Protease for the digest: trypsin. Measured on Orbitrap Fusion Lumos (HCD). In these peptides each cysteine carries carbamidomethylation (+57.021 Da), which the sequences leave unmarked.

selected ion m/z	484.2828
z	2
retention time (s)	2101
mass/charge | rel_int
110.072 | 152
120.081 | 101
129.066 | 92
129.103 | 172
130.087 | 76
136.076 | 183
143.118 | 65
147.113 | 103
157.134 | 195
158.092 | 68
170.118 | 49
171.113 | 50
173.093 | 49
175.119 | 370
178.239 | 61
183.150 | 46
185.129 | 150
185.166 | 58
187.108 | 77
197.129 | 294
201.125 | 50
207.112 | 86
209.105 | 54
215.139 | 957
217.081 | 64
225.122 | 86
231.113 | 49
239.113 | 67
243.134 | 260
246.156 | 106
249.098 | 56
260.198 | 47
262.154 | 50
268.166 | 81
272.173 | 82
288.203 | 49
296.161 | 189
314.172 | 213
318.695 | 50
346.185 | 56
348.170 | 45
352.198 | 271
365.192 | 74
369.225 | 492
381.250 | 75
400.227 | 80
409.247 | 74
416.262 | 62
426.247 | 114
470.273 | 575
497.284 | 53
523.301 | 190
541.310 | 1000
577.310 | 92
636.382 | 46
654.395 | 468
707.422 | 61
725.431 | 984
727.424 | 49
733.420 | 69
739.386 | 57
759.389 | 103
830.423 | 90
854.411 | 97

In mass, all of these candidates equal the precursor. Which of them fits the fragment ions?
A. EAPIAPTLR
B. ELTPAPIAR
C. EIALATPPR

Chosen: C (EIALATPPR). Matched b and y fragment ions: 2 for A, 4 for B and 9 for C.

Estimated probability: 0.99
Annotation: internal IA-CO 157.134 | y1-NH3 158.092 | internal AT 173.093 | y1 175.119 | internal IA 185.129 | a2 215.139 | b2-H2O 225.122 | b2 243.134 | y5-H2O^2+ 262.154 | y2 272.173 | b3-H2O 296.161 | b3 314.172 | y6-H2O^2+ 318.695 | y3-NH3 352.198 | y3 369.225 | b4-H2O 409.247 | y4 470.273 | y5-H2O 523.301 | y5 541.310 | y6-H2O 636.382 | y6 654.395 | y7-H2O 707.422 | y7 725.431